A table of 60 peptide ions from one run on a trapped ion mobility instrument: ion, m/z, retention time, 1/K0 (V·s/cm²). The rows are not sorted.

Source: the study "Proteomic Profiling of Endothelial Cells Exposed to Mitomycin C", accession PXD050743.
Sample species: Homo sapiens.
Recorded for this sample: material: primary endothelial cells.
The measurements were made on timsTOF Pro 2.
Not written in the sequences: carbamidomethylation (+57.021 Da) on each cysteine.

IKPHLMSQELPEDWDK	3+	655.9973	29.9	0.863
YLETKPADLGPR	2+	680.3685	17.3	1.024
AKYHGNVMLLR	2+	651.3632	16.1	0.982
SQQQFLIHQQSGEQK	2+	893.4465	14.2	1.117
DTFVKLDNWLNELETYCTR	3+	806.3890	60.4	0.940
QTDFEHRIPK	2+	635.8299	11.7	0.965
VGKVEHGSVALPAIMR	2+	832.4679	27.8	1.085
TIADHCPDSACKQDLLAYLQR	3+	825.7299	36.7	0.961
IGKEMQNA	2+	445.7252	7.5	0.772
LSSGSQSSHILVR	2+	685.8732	13.2	1.063
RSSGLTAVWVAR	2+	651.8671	27.4	0.977
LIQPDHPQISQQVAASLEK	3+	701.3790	31.9	0.894
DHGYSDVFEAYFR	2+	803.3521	47.2	1.054
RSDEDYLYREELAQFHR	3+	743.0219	28.8	0.950
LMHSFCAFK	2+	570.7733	22.6	0.906
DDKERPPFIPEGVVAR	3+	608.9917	32.9	0.831
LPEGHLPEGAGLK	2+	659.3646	21.1	1.012
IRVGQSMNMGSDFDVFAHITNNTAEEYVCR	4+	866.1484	53.0	1.043
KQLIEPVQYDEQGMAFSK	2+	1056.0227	33.3	1.210
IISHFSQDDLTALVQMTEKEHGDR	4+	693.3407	46.2	0.936
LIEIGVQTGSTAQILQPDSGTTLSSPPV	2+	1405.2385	57.0	1.431
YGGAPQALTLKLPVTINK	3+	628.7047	47.4	0.844
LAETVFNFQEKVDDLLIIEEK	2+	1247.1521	60.1	1.427
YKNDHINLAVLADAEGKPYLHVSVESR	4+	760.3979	40.6	0.954
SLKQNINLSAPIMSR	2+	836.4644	32.0	1.086
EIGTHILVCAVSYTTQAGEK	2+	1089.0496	42.5	1.246
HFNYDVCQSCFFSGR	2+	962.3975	33.7	1.131
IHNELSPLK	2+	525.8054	15.1	0.886
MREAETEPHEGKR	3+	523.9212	5.5	0.818
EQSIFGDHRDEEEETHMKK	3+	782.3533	11.9	0.980
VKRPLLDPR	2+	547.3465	11.1	0.920
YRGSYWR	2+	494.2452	10.7	0.843
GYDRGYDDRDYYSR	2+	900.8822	10.7	1.084
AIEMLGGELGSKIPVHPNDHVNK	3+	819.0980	34.1	1.093
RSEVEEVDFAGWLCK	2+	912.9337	46.3	1.139
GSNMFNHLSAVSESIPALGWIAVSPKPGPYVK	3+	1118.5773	59.8	1.323
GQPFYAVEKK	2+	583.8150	14.5	0.942
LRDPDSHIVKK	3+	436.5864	7.2	0.751
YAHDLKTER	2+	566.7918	6.4	0.892
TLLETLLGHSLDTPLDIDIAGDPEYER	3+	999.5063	62.1	1.206
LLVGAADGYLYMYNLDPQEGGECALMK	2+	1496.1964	58.8	1.431
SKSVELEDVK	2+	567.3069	11.6	0.909
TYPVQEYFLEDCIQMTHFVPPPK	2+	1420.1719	56.9	1.480
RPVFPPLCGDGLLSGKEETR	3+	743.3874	39.3	1.048
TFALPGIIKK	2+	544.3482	35.9	0.903
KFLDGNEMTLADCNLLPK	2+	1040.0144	47.1	1.237
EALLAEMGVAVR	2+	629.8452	45.1	0.940
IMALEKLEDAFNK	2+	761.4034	47.4	1.074
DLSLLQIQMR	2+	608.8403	50.4	0.913
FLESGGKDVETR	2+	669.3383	11.5	1.028
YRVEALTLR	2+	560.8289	23.8	0.926
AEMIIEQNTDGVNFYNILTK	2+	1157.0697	56.8	1.296
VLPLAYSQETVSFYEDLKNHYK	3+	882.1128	52.3	1.030
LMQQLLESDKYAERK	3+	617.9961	24.0	0.884
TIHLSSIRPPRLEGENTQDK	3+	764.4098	25.3	0.963
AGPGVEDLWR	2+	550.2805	33.6	0.853
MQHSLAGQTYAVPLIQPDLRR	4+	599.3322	38.7	0.909
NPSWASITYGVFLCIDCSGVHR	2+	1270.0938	60.4	1.497
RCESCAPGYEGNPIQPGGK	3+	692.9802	15.0	0.854
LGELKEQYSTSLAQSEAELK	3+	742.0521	31.2	1.050